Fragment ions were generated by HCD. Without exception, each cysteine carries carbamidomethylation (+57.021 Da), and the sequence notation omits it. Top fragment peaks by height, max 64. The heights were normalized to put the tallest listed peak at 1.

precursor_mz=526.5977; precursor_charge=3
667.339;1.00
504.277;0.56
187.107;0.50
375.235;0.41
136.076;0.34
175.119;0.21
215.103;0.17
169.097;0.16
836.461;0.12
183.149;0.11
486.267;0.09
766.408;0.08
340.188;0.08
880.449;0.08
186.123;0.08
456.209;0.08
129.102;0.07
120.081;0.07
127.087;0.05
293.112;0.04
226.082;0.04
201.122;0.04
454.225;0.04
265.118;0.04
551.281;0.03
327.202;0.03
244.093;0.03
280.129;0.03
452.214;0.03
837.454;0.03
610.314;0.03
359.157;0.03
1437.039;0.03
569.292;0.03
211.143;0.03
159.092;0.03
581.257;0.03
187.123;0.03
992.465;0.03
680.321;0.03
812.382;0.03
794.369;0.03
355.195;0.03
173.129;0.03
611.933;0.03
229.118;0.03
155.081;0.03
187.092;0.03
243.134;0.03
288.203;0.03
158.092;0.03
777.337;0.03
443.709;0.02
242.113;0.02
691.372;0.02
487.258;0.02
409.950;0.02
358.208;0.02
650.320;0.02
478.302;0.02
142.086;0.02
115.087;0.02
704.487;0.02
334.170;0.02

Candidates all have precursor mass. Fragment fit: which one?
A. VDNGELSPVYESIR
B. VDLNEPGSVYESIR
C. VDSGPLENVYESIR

The answer is C, VDSGPLENVYESIR. Series b and y, matched ions: 9 for A, 9 for B and 14 for C.

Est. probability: 0.99
Peak labels:
mz,ion
175.119,y1
288.203,y2
375.235,y3
504.277,y4
667.339,y5
334.170,y5(2+)
766.408,y6
880.449,y7
610.314,y10(2+)
215.103,b2
359.157,b4
456.209,b5
569.292,b6
812.382,b8
158.092,y1-NH3
358.208,y3-NH3
486.267,y4-H2O
650.320,y5-NH3
992.465,y8-NH3
551.281,b6-H2O
680.321,b7-H2O
794.369,b8-H2O
187.107,a2
127.087,internal GP-CO
155.081,internal GP
173.129,internal SI-CO
183.149,internal PL-CO
201.122,internal SI
211.143,internal PL
226.082,internal EN-H2O
242.113,internal SGP
243.134,internal LE
244.093,internal EN
265.118,internal YE-CO
293.112,internal YE
340.188,internal PLE
355.195,internal SGPL
136.076,Imm-Y